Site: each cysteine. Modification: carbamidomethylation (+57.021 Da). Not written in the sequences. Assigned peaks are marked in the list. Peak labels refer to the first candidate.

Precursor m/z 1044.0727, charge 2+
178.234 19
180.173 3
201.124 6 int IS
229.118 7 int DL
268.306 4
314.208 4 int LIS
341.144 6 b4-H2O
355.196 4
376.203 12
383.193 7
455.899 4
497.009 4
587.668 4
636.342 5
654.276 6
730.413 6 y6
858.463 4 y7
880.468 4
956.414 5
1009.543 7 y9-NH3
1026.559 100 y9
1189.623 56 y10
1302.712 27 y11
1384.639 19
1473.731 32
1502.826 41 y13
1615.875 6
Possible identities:
  AEGTLISLLYPAQNQDLIK (prob. 90%)
Monoisotopic mass: 2086.1310 Da
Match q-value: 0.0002
Protein match: NAD(P) transhydrogenase, mitochondrial (LOC113492713, A0A7E5VCW2)
Position in protein: 125-143
Precursor neutral mass: 2086.131 Da
Residues the ladder does not order: A1-I6, S7-L8, P11-A12, N14-K19

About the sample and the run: Species in the dataset: Spodoptera frugiperda and Trichoplusia ni. Conditions of this sample: strain: High Five; material: cells; extract: tryptic peptides, high pH reversed-phase prefractionated; method: MaxQuant Andromeda peak list, HCD FTMS. enzyme=trypsin. Charge deconvolution was applied to those fragments whose charge was readable.